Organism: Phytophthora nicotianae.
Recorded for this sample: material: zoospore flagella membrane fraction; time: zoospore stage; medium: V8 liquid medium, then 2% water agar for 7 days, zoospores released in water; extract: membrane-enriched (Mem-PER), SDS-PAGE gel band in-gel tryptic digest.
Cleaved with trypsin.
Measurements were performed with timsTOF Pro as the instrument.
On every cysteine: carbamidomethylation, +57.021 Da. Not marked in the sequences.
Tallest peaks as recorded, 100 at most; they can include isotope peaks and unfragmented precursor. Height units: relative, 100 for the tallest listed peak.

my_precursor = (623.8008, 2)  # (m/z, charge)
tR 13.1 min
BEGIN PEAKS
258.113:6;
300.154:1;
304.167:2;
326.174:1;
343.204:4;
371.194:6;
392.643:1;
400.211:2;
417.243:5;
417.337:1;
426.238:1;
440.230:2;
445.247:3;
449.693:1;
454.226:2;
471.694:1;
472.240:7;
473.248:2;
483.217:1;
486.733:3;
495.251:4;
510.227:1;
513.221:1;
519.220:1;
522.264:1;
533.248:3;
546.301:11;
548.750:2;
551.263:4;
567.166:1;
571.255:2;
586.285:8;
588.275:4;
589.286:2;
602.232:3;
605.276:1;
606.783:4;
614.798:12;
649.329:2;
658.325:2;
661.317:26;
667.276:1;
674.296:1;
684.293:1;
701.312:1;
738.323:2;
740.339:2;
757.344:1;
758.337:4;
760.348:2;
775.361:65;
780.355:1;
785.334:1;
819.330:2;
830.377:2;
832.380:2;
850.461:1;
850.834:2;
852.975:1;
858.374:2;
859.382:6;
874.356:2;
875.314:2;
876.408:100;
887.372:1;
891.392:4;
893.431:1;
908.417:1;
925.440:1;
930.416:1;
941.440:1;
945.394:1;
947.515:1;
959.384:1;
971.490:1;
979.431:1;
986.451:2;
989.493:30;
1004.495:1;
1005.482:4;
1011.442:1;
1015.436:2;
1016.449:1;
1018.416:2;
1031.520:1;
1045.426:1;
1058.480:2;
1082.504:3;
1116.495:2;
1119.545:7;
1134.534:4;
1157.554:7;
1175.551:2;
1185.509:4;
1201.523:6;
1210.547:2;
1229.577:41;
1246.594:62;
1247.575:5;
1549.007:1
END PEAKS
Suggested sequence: AGELTNDEIER - 99%
Modifications: none
Error: +2.7 ppm
Share of listed intensity explained: 66%
Backbone bonds with an ion: 7 of 10
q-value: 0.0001
Neutral mass: 1245.587 Da
Order not fixed by the main ion series: G2-E3, I9-R11
Marked peaks:
258.113 → b3
300.154 → GEL internal
371.194 → b4
417.243 → y3
454.226 → b5-18
472.240 → b5
473.248 → b5 isotope
486.733 → y8-17(2+)
495.251 → y8(2+)
551.263 → y9-17(2+)
586.285 → b6
614.798 → precursor-18(2+)
661.317 → y5
684.293 → b7-17
701.312 → b7
757.344 → y6-18
758.337 → y6-17
775.361 → y6
859.382 → y7-17
876.408 → y7
971.490 → y8-18
989.493 → y8
1157.554 → y10-18
1175.551 → y10
1246.594 → precursor